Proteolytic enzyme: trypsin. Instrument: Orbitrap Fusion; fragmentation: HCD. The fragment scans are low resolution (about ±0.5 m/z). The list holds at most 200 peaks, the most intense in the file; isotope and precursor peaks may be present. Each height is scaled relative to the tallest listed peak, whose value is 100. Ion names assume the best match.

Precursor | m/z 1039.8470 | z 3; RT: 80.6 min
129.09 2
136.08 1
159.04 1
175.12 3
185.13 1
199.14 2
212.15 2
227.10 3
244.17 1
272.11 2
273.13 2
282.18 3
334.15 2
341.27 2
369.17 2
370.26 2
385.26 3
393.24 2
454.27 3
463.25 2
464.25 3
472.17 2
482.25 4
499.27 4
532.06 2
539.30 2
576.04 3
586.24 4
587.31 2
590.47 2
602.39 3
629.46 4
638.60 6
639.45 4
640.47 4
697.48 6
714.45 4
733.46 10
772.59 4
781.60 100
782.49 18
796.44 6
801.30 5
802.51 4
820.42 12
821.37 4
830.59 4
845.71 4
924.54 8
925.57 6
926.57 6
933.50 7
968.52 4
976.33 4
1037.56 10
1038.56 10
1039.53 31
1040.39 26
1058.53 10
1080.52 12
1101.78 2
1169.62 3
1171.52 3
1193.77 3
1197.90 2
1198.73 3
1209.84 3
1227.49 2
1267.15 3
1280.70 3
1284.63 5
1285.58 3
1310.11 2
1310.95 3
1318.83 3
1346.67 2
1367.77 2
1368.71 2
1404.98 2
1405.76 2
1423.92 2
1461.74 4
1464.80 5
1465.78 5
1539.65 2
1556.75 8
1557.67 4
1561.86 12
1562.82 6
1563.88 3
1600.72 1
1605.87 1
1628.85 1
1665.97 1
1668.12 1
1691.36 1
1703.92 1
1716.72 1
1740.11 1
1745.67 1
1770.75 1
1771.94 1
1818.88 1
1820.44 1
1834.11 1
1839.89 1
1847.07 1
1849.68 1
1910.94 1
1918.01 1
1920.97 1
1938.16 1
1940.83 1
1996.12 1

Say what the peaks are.
175.12  y1 +R
393.24  y3 +AF
733.46  y6 +PNE
820.42  y7 +S
933.50  y8 +L
1080.52  y9 +F
1280.70  y11 +SI
1367.77  y12 +S
1464.80  y13 +P
1561.86  y14 +P
781.60  y14++
1310.11  y24++
499.27  b5
1556.75  b15
482.25  b5-NH3
821.37  y7 isotope
1368.71  y12 isotope
1465.78  y13 isotope
1557.67  b15 isotope
1562.82  y14 isotope

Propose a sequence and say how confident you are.
#1 ASNPEPSFKANENGLPPSSIFLSPNEAFR (confidence 0.99)

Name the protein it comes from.
BCL-6 corepressor (BCOR, Q6W2J9), residues 619 to 647.

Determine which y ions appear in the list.
y1, y3, y6, y7, y8, y9, y11, y12, y13, y14 and y24.

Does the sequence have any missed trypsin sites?
1, C-terminal to K9.

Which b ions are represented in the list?
b5 and b15.